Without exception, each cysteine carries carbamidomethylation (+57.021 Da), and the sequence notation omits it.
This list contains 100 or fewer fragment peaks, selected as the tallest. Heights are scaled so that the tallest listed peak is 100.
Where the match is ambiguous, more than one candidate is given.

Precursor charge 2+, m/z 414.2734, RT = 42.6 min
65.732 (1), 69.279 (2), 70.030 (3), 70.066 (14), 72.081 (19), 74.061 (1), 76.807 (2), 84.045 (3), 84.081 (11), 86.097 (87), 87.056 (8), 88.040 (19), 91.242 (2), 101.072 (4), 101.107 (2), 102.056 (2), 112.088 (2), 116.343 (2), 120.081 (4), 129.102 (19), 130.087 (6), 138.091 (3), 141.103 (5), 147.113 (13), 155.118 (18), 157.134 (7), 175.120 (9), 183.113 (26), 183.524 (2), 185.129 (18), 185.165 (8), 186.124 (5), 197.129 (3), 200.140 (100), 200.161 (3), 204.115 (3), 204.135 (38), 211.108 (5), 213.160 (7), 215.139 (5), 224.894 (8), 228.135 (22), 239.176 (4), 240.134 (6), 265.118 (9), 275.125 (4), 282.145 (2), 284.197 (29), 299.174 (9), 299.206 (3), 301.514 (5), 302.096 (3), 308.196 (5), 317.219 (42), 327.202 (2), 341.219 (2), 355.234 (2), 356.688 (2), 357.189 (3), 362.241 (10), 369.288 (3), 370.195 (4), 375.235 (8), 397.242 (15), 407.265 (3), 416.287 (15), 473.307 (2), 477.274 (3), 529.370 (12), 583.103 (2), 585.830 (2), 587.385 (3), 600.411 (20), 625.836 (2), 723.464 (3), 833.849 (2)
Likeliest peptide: NLALVIGK (99%)
Modifications: none | Molecular formula: C38H70N10O10 | Calculated mass: 826.5276 Da | Error: +5.6 ppm | Bonds covered: 6 of 7 | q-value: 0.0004 | Protein match: NADP-dependent oxidoreductase (OGH68_10940, A0ABY6I5E0) | Protein positions: 265-272 | Species: Streptomyces peucetius | Precursor neutral mass: 826.532 Da
Annotation:
y1: 147.113
y2: 204.135
y3: 317.219
y4: 416.287
y5: 529.370
y6: 600.411
b2: 228.135
b3: 299.174
y1-H2O: 129.102
y1-NH3: 130.087
y2-H2O: 186.124
y3-H2O: 299.206
b2-NH3: 211.108
b3-NH3: 282.145
a1: 87.056
a2: 200.140
LA-CO internal: 157.134
LA internal: 185.129
LV-CO internal: 185.165
LV internal: 213.160
ALV internal: 284.197
Imm-V: 72.081
Imm-K-NH3: 84.081
Imm-L/I: 86.097
Imm-K: 101.107

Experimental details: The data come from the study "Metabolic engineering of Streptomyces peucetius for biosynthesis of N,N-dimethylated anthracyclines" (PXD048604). Sample species: Streptomyces peucetius subsp. caesius. Proteolytic enzyme: trypsin. These are HCD spectra acquired on Q Exactive HF.